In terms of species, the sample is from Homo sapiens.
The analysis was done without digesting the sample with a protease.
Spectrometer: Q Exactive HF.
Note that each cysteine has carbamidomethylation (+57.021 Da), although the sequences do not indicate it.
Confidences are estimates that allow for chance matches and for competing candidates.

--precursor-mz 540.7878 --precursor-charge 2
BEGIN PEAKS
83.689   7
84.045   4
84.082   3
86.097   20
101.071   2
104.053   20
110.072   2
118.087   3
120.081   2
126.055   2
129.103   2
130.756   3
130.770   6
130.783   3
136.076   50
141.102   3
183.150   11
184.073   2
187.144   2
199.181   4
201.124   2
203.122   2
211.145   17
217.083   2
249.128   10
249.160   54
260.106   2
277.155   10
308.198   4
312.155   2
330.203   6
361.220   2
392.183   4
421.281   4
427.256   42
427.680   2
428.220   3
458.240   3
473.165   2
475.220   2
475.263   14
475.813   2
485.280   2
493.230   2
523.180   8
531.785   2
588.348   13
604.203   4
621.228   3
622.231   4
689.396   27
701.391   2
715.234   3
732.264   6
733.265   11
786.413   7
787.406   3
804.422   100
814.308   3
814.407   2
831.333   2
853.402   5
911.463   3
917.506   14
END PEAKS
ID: YLDTINRSV (99%)
Formula: C47H77N13O16; Precursor mass error: -0.1 ppm; Intensity explained: 58%; Cleavages seen: 7 of 8; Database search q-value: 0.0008; Organism: Homo sapiens
Peak identities: 86.097: imm(L/I); 118.087: y1; 136.076: imm(Y); 217.083: int DT; 249.160: a2; 277.155: b2; 361.220: y3; 392.183: b3; 458.240: y4-NH3; 475.220: b4-H2O; 475.263: y4; 493.230: b4; 531.785: prec-H2O 2+; 588.348: y5; 689.396: y6; 786.413: y7-H2O; 804.422: y7; 917.506: y8